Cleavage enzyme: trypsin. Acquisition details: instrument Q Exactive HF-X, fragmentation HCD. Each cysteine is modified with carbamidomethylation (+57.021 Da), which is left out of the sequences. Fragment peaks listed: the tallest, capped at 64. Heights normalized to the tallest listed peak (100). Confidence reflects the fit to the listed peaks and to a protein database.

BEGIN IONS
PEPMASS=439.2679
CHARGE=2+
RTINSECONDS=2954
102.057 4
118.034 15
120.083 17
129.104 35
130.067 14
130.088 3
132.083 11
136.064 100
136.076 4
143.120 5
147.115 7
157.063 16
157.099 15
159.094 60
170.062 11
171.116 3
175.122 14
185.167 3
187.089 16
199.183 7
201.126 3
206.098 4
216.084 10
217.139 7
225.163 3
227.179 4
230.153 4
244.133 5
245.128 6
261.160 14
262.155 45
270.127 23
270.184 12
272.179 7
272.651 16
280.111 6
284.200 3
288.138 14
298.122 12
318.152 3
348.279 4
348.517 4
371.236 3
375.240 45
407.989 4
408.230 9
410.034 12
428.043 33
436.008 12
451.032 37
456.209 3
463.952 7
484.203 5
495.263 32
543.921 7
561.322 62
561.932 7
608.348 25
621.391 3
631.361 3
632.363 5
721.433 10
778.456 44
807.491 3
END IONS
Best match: VGLLSFNK
Match confidence: 0.99
Not ruled out: none close
Precursor error: +16.3 ppm; Bond coverage: 7 of 7; Neutral mass: 876.521 Da; Specificity: one end was not made by the enzyme; Order taken from the database: none
Fragment assignments:
778.456,y7
129.104,a2
495.263,y4
608.348,y5
120.083,immonium F
157.099,b2
261.160,y2
270.184,b3
721.433,y6
408.230,y3
147.115,y1
244.133,y2-NH3
130.088,y1-NH3
371.236,int(GLLS)
284.200,int(GLL)